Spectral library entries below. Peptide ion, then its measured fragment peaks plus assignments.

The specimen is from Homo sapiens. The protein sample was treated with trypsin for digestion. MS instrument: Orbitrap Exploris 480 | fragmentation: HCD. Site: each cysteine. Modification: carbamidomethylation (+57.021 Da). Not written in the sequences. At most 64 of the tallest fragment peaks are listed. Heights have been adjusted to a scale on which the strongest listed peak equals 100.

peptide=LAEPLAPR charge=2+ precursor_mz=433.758
120.081 (79) 123.117 (13) 129.102 (16) 130.086 (16) 131.081 (65)
136.076 (33) 144.066 (10) 147.113 (18) 157.133 (27) [a2] 159.076 (25)
175.119 (12) [y1] 185.128 (32) [b2] 189.087 (28) 194.139 (7) 199.071 (6)
201.087 (6) 201.123 (8) 202.107 (6) 208.953 (20) 209.092 (6)
210.950 (23) 215.139 (9) 217.082 (17) 219.149 (10) 227.291 (30)
227.299 (100) 233.165 (20) 234.170 (53) 253.129 (7) 262.150 (6)
272.172 (13) [y2] 277.122 (10) 277.176 (15) [y5^2+] 294.181 (6) 299.140 (5)
310.176 (20) 312.155 (7) 314.170 (7) [b3] 321.922 (8) 322.916 (6)
323.918 (6) 326.178 (17) [y3-NH3] 343.209 (14) [y3] 375.235 (19) 380.160 (5)
393.394 (6) 416.037 (9) 456.293 (10) [y4] 473.239 (10) 492.224 (10)
538.266 (44) 553.345 (61) [y5] 560.272 (18) 605.308 (24) 609.292 (6)
620.362 (8) 650.363 (8) 651.349 (57) 682.389 (18) [y6] 685.391 (6)
707.339 (33) 752.375 (18) 753.425 (17) [y7] 778.379 (7)
Reliability: 99%

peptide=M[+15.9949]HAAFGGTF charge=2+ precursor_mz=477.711
120.081 (22) [Imm-F] 123.117 (2) 123.778 (1) 127.401 (1) 129.102 (3)
130.086 (2) 133.781 (1) 147.113 (5) 156.102 (1) 166.086 (20) [y1]
170.093 (1) 180.102 (1) 183.113 (1) 201.123 (11) 207.104 (1)
207.113 (8) 216.098 (2) [GGT internal] 216.123 (1) 221.103 (2) [b2-CH4SO] 227.294 (100)
227.302 (17) 227.306 (4) 232.118 (3) 235.108 (3) 249.124 (3) [y2-H2O]
267.134 (5) [y2] 285.101 (5) [b2] 294.181 (2) 296.631 (1) 306.145 (4) [y3-H2O]
314.196 (1) 315.199 (2) 356.139 (4) [b3] 363.166 (2) [y4-H2O] 372.168 (4)
410.389 (1) 410.771 (1) 427.175 (7) [b4] 428.193 (4) 436.706 (3)
445.701 (1) 457.214 (1) 463.557 (1) 468.706 (5) [p-H2O^2+] 495.833 (2)
567.267 (2) [b6-CH4SO] 568.811 (1) 574.245 (3) [b5] 592.310 (4) 624.288 (2) [b7-CH4SO]
631.265 (3) [b6] 688.287 (6) [b7] 695.445 (3) 703.338 (2) 721.350 (2)
725.338 (4) [b8-CH4SO] 771.325 (3) [b8-H2O] 780.764 (1) 789.335 (2) [b8] 828.787 (2)
910.051 (1) 1020.964 (1) 1057.315 (2) 1175.456 (2)
Reliability: 95%

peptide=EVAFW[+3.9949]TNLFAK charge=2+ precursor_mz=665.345
120.081 (42) [Imm-F] 121.233 (5) 133.065 (5) 133.076 (9) 146.060 (6)
146.082 (4) 159.065 (9) 167.041 (5) 175.119 (4) 183.113 (10)
191.118 (8) 193.799 (4) 200.583 (4) 201.123 (36) [a2] 203.103 (5)
207.113 (9) 211.108 (6) [b2-H2O] 226.494 (4) 227.290 (15) 227.298 (100)
229.118 (7) [b2] 251.587 (4) 276.135 (5) 282.145 (6) [b3-H2O] 289.345 (4)
300.156 (6) [b3] 358.260 (5) 363.136 (4) 369.560 (5) 386.244 (5)
485.149 (6) 487.145 (7) 505.240 (5) 505.634 (5) 514.325 (6)
592.348 (7) [y5] 604.180 (5) 622.331 (7) 629.313 (16) 647.114 (5)
647.275 (24) 655.850 (12) 693.393 (13) [y6] 797.732 (5) 807.006 (5)
883.468 (25) [y7] 1030.536 (15) [y8] 1101.574 (18) [y9]
Reliability: 90%

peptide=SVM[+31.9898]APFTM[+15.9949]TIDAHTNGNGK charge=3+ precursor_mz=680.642
131.441 (2) 136.076 (7) 143.118 (4) 159.113 (59) [a2] 168.136 (2)
185.128 (3) 187.108 (23) [b2] 204.134 (3) [y2] 207.080 (8) [M[+31.9898]A-CO internal] 217.082 (3)
217.133 (4) 227.295 (100) 227.303 (11) 228.098 (2) 235.075 (12) [M[+31.9898]A internal]
242.150 (2) 275.103 (2) 277.155 (3) 346.176 (3) [PFT internal] 350.138 (43) [b3]
352.284 (2) 362.138 (3) 421.176 (6) [b4] 489.241 (4) [y5] 524.257 (4)
530.671 (2) 534.585 (4) 540.589 (7) 540.922 (10) 563.237 (2)
580.245 (3) 590.289 (5) [y6] 610.260 (2) 611.543 (2) 651.348 (2)
688.317 (8) [y13^2+] 727.350 (3) [y7] 733.913 (2) 755.604 (2) 761.851 (3) [y14^2+]
763.840 (2) 769.874 (4) 778.379 (9) [y15-CH4SO^2+] 778.879 (10) [y15-CH4SO^2+ isotope] 782.369 (5)
798.387 (6) [y8] 801.373 (5) [y15-H2O^2+] 801.872 (12) [y15-NH3^2+] 810.378 (43) [y15^2+] 814.399 (5)
845.896 (10) [y16^2+] 853.406 (4) 895.410 (4) [y9-H2O] 913.411 (10) [y9] 918.904 (4) [b17^2+]
927.410 (15) [y17^2+] 927.912 (18) [y17^2+ isotope] 935.429 (3) 956.416 (3) 1026.500 (3) [y10]
1047.509 (4) 1127.546 (6) [y11] 1133.315 (2) 1144.534 (3)
Reliability: 90%